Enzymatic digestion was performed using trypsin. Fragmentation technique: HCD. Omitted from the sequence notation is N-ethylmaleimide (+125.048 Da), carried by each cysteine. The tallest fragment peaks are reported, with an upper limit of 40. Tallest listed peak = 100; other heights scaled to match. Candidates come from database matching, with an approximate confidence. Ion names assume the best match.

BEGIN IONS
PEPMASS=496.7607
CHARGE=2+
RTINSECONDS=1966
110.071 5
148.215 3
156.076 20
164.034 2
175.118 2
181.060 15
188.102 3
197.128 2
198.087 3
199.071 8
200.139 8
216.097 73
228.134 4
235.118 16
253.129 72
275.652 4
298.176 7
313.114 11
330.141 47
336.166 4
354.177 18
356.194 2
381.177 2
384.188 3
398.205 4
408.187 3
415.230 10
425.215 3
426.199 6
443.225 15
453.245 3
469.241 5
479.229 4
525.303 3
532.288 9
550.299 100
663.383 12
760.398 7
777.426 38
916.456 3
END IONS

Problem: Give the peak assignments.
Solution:
- y1, 156.076
- y2, 253.129
- y3, 354.177
- y4, 453.245
- y5, 550.299
- y5²⁺, 275.652
- y6, 663.383
- y7, 777.426
- b2, 216.097
- b3, 330.141
- b4, 443.225
- y2-H2O, 235.118
- y3-H2O, 336.166
- y5-H2O, 532.288
- y7-NH3, 760.398
- b2-H2O, 198.087
- b2-NH3, 199.071
- b3-NH3, 313.114
- b4-H2O, 425.215
- b4-NH3, 426.199
- a2, 188.102
- a4, 415.230
- PV internal, 197.128
- NL-CO internal, 200.139
- NL internal, 228.134
- PVT internal, 298.176
- QNL internal, 356.194
- immonium H, 110.071

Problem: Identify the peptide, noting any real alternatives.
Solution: SQNLPVTPH
Estimated probability: 0.99

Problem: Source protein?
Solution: Actin-related protein Arp4p (FGENESH: predicted gene_12.197, A0A0K3CSL1, Rhodotorula toruloides), residues 200 to 208; it is shared, with other genes numbering 2.

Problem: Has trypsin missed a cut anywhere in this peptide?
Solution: None present.

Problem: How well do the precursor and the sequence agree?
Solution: Theoretical m/z = 496.7616, thus error = -1.9 ppm.

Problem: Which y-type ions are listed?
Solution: y1, y2, y3, y4, y5, y6 and y7.